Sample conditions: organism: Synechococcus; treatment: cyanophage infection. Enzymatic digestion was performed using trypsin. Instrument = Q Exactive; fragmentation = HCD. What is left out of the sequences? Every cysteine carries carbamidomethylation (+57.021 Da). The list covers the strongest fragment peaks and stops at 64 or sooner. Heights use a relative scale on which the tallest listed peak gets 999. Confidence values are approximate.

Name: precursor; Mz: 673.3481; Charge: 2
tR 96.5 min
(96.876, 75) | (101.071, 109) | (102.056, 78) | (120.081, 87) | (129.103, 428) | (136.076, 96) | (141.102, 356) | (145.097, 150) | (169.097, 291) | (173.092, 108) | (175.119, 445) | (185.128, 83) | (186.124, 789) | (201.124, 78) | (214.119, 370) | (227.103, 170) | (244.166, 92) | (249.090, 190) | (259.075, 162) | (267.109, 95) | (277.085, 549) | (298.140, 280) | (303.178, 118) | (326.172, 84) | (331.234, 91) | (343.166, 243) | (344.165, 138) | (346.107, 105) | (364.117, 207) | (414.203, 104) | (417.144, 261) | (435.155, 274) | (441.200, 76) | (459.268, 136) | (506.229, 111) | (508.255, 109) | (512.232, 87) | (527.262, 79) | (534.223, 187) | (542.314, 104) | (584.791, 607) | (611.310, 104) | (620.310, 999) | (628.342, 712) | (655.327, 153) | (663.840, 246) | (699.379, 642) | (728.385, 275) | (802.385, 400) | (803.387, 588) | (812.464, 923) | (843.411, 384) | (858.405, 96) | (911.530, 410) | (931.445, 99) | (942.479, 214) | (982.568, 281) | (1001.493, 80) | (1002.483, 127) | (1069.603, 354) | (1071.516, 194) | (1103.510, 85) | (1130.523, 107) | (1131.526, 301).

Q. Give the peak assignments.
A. y1 +R 175.119, y5 628.342, y6 +A 699.379, y7 +L 812.464, y8 +V 911.530, y9 +A 982.568, y10 +S 1069.603, b2 +M(+15.99)E 277.085, b3 +S 364.117, b4 +A 435.155, b5 +V 534.223, y5-17 611.310, b2-18 259.075, b3-18 346.107, b4-18 417.144, a2 249.090, a5 506.229, immonium Q 101.071, immonium E 102.056

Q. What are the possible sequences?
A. M(+15.99)ESAVLAPVQER
Confidence: high